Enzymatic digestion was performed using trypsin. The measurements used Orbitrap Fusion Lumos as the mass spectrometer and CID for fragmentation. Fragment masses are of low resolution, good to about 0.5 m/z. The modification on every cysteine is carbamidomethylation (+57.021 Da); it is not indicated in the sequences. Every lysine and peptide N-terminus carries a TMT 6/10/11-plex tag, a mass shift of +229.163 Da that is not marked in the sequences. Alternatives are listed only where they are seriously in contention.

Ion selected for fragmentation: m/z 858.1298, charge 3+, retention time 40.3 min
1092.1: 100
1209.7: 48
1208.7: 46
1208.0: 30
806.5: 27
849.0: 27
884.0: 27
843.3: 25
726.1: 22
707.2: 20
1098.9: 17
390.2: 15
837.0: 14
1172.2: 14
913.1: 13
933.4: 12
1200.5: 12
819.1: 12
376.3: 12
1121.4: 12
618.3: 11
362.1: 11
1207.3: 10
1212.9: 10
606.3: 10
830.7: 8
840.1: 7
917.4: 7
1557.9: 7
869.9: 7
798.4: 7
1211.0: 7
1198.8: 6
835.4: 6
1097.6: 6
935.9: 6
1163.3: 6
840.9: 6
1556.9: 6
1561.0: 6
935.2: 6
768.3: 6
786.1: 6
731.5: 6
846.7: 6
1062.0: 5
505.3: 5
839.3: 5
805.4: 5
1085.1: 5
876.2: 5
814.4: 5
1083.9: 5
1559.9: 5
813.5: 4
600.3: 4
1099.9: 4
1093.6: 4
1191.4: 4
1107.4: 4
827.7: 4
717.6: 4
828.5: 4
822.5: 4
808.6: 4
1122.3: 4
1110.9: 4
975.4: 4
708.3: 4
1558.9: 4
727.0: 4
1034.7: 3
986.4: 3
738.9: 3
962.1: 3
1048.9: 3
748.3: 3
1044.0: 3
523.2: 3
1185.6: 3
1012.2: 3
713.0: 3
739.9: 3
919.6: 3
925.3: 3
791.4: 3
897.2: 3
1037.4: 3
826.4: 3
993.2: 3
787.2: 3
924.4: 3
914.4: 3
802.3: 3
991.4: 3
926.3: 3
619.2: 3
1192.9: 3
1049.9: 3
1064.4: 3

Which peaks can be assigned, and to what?
376.3 (y1); 505.3 (y2); 606.3 (y3); 707.2 (y4); 806.5 (y5); 1121.4 (y7); 819.1 (y10^2); 913.1 (y12^2); 1092.1 (y15^2); 390.2 (b1); 748.3 (b4); 835.4 (b5); 1037.4 (b7); 726.1 (b9^2); 884.0 (b11^2); 933.4 (b12^2); 1098.9 (b15^2); 362.1 (a1); 708.3 (y4 M+1); 1122.3 (y7 M+1)

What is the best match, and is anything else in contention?
CPNFSTTGKWEVTTEK, 99%

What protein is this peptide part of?
Flavin-containing monooxygenase 3 (Fmo3, P97501), residues 116 to 131.